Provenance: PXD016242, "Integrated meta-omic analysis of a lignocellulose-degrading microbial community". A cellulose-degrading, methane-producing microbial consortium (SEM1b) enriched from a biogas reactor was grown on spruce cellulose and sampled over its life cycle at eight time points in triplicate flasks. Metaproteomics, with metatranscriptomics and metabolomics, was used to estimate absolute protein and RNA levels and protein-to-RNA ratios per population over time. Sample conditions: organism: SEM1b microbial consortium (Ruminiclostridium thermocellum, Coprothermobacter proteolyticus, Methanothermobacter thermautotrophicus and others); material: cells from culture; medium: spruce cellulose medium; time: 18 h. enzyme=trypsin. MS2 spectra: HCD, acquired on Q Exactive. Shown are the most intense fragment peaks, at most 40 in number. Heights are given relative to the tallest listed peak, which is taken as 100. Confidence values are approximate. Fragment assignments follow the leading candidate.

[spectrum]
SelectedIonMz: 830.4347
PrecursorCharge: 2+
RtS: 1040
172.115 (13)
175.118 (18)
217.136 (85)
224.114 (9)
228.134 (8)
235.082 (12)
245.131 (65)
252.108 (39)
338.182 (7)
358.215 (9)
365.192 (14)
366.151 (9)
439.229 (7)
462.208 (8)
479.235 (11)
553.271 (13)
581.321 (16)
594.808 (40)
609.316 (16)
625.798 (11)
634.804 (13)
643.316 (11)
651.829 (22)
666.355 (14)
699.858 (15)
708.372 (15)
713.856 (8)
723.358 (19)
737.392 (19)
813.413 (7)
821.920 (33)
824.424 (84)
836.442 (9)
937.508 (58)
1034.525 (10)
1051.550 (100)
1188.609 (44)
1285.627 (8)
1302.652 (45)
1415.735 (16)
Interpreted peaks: 175.118: y1+ +R | 338.182: y2+ +Y | 439.229: y3+ +T | 553.271: y4+ +N | 666.355: y5+ +L | 737.392: y6+ +A | 824.424: y7+ +S | 937.508: y8+ +I | 1051.550: y9+ +N | 1188.609: y10+ +H | 594.808: y10++ | 1302.652: y11+ +N | 651.829: y11++ | 1415.735: y12+ +I | 708.372: y12++ | 245.131: b2+ +MI | 358.215: b3+ +I | 609.316: b5+ +NH | 723.358: b6+ +N | 836.442: b7+ +I | 1034.525: y9-NH3+ | 1285.627: y11-NH3+ | 643.316: y11-NH3++ | 699.858: y12-NH3++ | 217.136: a2+ | 581.321: a5+ | 821.920: parent-NH3++ | 224.114: internal-NH-CO | 228.134: internal-IN | 252.108: internal-NH | 365.192: internal-INH | 366.151: internal-NHN | 479.235: internal-INHN
Possible sequences: {"MIINHNISALNTYR": "secure"}
PTMs: none
Molecular formula: C72H118N22O21S
Mass error: -0.9 ppm
Share of listed intensity explained: 93%
Observed mass: 1658.855 Da
Stretches of unproven order: M1-I2